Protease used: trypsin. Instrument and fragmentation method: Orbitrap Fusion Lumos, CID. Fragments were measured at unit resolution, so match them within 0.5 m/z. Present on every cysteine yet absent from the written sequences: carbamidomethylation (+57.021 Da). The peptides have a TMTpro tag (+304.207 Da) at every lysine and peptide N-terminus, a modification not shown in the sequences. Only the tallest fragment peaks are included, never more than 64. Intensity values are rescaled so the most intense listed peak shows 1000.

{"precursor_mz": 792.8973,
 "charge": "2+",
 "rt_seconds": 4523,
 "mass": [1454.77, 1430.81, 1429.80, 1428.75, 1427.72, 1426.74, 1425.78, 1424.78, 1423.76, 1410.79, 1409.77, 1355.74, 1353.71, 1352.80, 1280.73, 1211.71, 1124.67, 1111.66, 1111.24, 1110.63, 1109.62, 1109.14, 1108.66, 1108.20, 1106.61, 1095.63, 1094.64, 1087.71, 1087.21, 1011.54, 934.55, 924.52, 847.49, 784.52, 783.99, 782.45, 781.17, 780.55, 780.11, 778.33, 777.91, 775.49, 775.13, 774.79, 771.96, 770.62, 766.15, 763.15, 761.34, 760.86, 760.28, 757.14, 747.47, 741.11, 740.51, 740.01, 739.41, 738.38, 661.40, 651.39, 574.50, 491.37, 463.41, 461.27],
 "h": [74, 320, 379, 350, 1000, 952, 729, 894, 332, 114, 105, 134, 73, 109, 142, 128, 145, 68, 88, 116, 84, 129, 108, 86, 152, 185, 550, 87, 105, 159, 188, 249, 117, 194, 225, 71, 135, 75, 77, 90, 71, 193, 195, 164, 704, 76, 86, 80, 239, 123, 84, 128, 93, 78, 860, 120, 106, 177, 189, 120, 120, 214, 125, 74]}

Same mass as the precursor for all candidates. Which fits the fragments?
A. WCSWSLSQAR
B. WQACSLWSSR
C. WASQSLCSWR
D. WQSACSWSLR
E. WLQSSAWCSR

(A)

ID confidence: 0.99
Ions assigned: 461.27 (y4) | 463.41 (a1) | 491.37 (b1) | 574.50 (y5) | 651.39 (b2) | 661.40 (y6) | 738.38 (b3) | 739.41 (b3 isotope) | 783.99 (p-H2O++) | 847.49 (y7) | 924.52 (b4) | 934.55 (y8) | 1011.54 (b5) | 1094.64 (y9) | 1095.63 (y9 isotope) | 1106.61 (b6-H2O) | 1124.67 (b6) | 1211.71 (b7) | 1410.79 (b9)